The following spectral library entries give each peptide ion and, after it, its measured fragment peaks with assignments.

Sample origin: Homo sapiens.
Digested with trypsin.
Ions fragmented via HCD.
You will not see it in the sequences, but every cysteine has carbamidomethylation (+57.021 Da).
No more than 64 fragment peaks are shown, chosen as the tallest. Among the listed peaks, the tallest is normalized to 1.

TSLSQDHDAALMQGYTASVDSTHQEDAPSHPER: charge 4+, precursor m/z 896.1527
260.106 | 0.15 [internal MQ]
401.213 | 0.40 [y3]
514.229 | 0.05
538.274 | 0.04 [y4]
556.268 | 0.10
561.761 | 0.05 [b11-NH3++]
570.264 | 0.10 [b11++]
626.784 | 0.05 [b12-H2O++]
722.358 | 0.30 [y6]
723.350 | 0.12
728.329 | 0.23 [b14++]
745.838 | 0.16 [y13++]
793.392 | 0.61 [y7]
803.347 | 0.22 [y14++]
838.365 | 0.13
852.878 | 0.21 [y15++]
853.392 | 0.10
881.384 | 0.04
882.379 | 0.08
883.103 | 0.09
884.374 | 0.15 [b8]
886.387 | 0.04
888.403 | 0.04
908.417 | 0.16 [y8]
909.436 | 0.14
910.427 | 0.05
925.400 | 0.06
931.914 | 0.47 [y17++]
955.412 | 0.19 [b9]
973.933 | 0.05 [y18-NH3++]
982.441 | 0.69 [y18++]
998.438 | 0.05
1009.438 | 0.05
1026.448 | 0.62 [b10]
1037.466 | 0.15 [y9]
1038.482 | 0.15
1039.470 | 0.05
1063.973 | 0.21 [y19++]
1064.473 | 0.32 [y19++ isotope]
1070.448 | 0.09
1083.466 | 0.04 [y20-H2O++]
1083.973 | 0.17 [y20-NH3++]
1092.481 | 0.78 [y20++]
1107.424 | 0.10
1108.443 | 0.11
1139.527 | 1.00 [b11]
1142.510 | 0.11
1142.928 | 0.09
1147.498 | 0.17 [y10-H2O]
1148.006 | 0.29 [y21-NH3++]
1156.507 | 0.11 [y21++]
1157.514 | 0.20
1165.517 | 0.13 [y10]
1166.525 | 0.14 [y10 isotope]
1222.526 | 0.15
1270.570 | 0.38 [b12]
1302.587 | 0.12 [y11]
1391.577 | 0.11
1403.636 | 0.05 [y12]
1404.600 | 0.05
1455.655 | 0.11 [b14]
1491.655 | 0.09
1605.698 | 0.09 [y14]
1606.672 | 0.05
Reliability: 99%

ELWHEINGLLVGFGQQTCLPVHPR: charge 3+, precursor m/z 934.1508
201.123 | 0.08
272.171 | 1.00 [y2]
348.187 | 0.12
406.162 | 0.12
409.230 | 0.32 [y3]
430.239 | 0.09
472.746 | 0.15
508.261 | 0.23
519.290 | 0.09
532.779 | 0.11
538.275 | 0.10 [a4]
566.271 | 0.12 [b4]
605.351 | 0.95 [y5]
677.303 | 0.09 [b5-H2O]
682.342 | 0.10
695.313 | 0.23 [b5]
698.349 | 0.12
718.437 | 0.21 [y6]
722.359 | 0.11
722.708 | 0.10
739.372 | 0.16
748.872 | 0.11 [y13++]
749.383 | 0.14
790.393 | 0.08 [b6-H2O]
791.402 | 0.12
808.396 | 0.13 [b6]
845.415 | 0.18
847.434 | 0.09 [b15++]
853.443 | 0.20 [y22+++]
878.464 | 0.32 [y7]
900.458 | 0.11
922.445 | 0.12 [b7]
928.479 | 0.22 [prec-NH3+++]
929.143 | 0.11
943.459 | 0.21
944.471 | 0.23
979.497 | 0.49
981.487 | 0.10
1015.520 | 0.19
1053.555 | 0.09 [y19++]
1074.531 | 0.11 [b9-H2O]
1083.046 | 0.18
1083.553 | 0.30
1090.544 | 0.10 [y9-NH3]
1092.546 | 0.39 [b9]
1097.552 | 0.11
1107.571 | 0.32 [y9]
1118.583 | 0.09
1186.620 | 0.10 [y21++]
1205.627 | 0.33 [b10]
1249.638 | 0.09
1257.628 | 0.14
1265.635 | 0.09
1292.650 | 0.23 [y11]
1300.637 | 0.08
1304.699 | 0.20 [b11]
1305.699 | 0.21 [b11 isotope]
1358.672 | 0.09
1359.696 | 0.11
1361.718 | 0.09 [b12]
1439.708 | 0.14 [y12]
1496.745 | 0.37 [y13]
1595.831 | 0.14
1598.788 | 0.10
Reliability: 99%